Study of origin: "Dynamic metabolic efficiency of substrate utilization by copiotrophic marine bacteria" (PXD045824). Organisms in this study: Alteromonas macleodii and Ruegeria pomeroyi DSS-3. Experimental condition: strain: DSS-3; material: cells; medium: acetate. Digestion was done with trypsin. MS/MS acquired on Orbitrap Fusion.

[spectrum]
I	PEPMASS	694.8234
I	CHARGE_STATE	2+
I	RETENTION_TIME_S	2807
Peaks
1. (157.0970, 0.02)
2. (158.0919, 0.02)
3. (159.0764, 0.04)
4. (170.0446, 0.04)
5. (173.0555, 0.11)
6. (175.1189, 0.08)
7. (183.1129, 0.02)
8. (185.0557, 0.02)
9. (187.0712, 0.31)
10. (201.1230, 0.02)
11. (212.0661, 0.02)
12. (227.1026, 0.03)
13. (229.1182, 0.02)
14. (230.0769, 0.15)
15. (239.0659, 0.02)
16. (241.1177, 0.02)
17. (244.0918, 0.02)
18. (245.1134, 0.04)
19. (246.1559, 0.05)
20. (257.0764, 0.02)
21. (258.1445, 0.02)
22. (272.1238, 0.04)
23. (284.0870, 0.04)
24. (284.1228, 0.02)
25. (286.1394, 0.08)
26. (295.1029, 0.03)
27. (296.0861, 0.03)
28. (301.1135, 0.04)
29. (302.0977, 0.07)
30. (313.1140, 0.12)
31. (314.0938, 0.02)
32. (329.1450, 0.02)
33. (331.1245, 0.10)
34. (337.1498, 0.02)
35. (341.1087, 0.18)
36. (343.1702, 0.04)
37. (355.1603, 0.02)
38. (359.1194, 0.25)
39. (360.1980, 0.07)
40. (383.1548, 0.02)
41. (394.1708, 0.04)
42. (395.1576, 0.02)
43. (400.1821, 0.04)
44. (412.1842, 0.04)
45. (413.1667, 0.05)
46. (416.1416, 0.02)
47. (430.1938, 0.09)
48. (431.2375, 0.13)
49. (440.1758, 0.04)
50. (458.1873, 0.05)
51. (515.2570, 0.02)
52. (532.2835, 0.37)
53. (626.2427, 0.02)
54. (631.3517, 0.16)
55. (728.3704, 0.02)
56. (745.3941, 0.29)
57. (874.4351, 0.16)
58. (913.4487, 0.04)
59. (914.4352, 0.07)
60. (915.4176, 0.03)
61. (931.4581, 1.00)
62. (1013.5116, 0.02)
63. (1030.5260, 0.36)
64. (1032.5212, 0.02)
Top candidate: GDGEVGENVTANAR (secure, 99%)
PTMs: none
Chemical formula: C54H89N19O24
Backbone bonds with an ion: 12 of 13
Protein's organism: Ruegeria pomeroyi
Residues the ladder does not order: G1-D2
Peak assignments:
175.1189: y1+
246.1559: y2+
360.1980: y3+
431.2375: y4+
532.2835: y5+
631.3517: y6+
745.3941: y7+
874.4351: y8+
931.4581: y9+
1030.5260: y10+
173.0555: b2+
230.0769: b3+
359.1194: b4+
458.1873: b5+
158.0919: y1-NH3+
343.1702: y3-NH3+
515.2570: y5-NH3+
728.3704: y7-NH3+
913.4487: y9-H2O+
914.4352: y9-NH3+
212.0661: b3-H2O+
341.1087: b4-H2O+
440.1758: b5-H2O+
626.2427: b7-H2O+
331.1245: a4+
430.1938: a5+
157.0970: internal VG
159.0764: internal GE-CO
183.1129: internal VT-H2O
187.0712: internal GE
201.1230: internal VT
229.1182: internal EV
244.0918: internal EN
284.0870: internal DGE-H2O
286.1394: internal GEV
301.1135: internal GEN
302.0977: internal DGE
400.1821: internal VGEN